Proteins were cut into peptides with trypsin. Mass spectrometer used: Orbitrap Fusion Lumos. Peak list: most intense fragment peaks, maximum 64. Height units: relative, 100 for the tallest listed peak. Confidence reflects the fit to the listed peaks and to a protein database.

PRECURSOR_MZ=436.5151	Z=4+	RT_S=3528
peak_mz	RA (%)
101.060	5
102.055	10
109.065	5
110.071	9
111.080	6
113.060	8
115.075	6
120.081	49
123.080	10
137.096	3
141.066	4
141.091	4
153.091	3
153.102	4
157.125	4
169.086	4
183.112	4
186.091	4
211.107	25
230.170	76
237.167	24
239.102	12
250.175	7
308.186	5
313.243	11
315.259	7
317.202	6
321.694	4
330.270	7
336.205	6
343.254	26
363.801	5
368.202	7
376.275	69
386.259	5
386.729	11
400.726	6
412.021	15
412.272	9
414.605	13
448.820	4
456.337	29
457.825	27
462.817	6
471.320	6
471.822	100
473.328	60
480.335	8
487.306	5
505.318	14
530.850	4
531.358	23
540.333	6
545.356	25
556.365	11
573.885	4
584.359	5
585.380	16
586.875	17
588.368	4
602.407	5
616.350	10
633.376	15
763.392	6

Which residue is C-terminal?
Residue: lysine (K).

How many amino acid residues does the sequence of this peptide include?
Number of residues: 8.

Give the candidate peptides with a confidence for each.
- (+229.16)-ILEK(+229.16)FT(+79.97)PK(+229.16) (99%)

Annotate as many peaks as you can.
376.275 [y_1], 473.328 [y_2], 237.167 [y_2++], 343.254 [b_1], 456.337 [b_2], 585.380 [b_3], 471.822 [b_4++], 545.356 [b_5++], 556.365 [y_3-H3PO4], 530.850 [y_5-H3PO4++], 462.817 [b_4-H2O++], 586.875 [b_6-H3PO4++], 315.259 [a_1], 412.021 [p-H3PO4++++], 487.306 [int(EK(+229.16))], 102.055 [imm. E], 120.081 [imm. F], 230.170 [cleaved tag], 412.272 [p-H3PO4++++ M+1]